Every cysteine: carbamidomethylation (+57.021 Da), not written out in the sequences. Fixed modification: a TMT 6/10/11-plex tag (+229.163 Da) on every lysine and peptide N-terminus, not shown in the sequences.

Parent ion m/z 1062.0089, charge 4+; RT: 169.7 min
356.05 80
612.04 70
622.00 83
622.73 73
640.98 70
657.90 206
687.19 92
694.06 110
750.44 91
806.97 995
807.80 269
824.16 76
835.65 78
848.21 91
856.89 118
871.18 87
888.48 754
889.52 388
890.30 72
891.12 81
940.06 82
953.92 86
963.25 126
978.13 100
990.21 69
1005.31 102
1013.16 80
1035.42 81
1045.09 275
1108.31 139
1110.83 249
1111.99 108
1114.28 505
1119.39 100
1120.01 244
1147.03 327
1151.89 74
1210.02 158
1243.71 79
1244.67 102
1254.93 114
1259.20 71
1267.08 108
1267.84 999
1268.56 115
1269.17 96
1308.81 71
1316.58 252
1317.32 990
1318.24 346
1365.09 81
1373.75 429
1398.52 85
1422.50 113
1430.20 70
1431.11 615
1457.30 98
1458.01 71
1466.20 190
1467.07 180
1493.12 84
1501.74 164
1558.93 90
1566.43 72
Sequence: SLEQSNPEEAANLVNQAIEVYETEDRDVFSEDAFR via the M+1 peak
P(correct): 65%
Alternative assignments: SLEQSNPEEAANLVN(+0.98)QAIEVYETEDRDVFSEDAFR [15%]; SLEQSNPEEAAN(+0.98)LVNQAIEVYETEDRDVFSEDAFR [5%]
Protein: Inositol 5-phosphatase 1 (PAPYR_5966, A0ABQ8UG99) | Protein positions: 273-307 | Species: Paratrimastix pyriformis | Observed mass: 4244.006 Da (M+1 peak)
Peaks accounted for, taking the likeliest candidate:
687.19 → b4
806.97 → b13^2 or y20^3
871.18 → y7
888.48 → b6
889.52 → b6+i
940.06 → y15^2
953.92 → y24^3
1013.16 → b17^2
1045.09 → y17-H2O^2
1110.83 → y18^2
1210.02 → y20^2
1243.71 → b9
1267.08 → y21^2
1316.58 → y22^2
1430.20 → y24^2

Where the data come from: The sample under study is from Paratrimastix pyriformis. Conditions of this sample: material: cells; tmt channels: differential centrifugation subcellular fractions (LOPIT). Cleaved with trypsin. The instrument in this experiment was Orbitrap Fusion; ions were fragmented by CID. Fragment m/z values are accurate only to about 0.5.